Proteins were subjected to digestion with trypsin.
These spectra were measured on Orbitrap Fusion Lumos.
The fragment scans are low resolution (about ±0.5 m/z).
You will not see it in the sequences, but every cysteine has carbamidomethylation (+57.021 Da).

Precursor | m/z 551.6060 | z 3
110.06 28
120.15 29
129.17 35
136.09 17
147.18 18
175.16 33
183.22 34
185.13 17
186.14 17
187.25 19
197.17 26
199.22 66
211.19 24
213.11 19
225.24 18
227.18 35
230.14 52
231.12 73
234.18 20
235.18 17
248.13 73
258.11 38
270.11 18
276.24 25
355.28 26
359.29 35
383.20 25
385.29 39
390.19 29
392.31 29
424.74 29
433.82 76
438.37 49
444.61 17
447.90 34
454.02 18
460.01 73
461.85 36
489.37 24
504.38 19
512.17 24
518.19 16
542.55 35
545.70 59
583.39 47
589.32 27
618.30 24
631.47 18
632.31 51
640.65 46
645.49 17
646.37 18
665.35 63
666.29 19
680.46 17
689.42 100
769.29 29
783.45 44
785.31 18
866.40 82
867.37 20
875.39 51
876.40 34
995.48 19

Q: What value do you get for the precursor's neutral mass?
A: 1651.796 Da, obtained as 3 × (m/z − 1.00728).

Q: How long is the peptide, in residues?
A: 15 amino acid residues.

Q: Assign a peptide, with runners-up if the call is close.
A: QFPDGIEPHGTDALR (0.99)

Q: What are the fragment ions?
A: 110.06 [imm. H] | 120.15 [imm. F] | 175.16 [y1] | 248.13 [a2] | 258.11 [b2-H2O] | 270.11 [y2-H2O] | 276.24 [b2] | 355.28 [b3-H2O] | 359.29 [y3] | 385.29 [y7++] | 433.82 [y8++] | 460.01 [y13+++] | 489.37 [y9-H2O++] | 545.70 [precursor-H2O+++] | 583.39 [y11++] | 632.31 [y6] | 640.65 [y12++] | 680.46 [y13-H2O++] | 689.42 [y13++] | 769.29 [y7 or b7-H2O] | 866.40 [y8] | 867.37 [y8 M+1] | 995.48 [y9]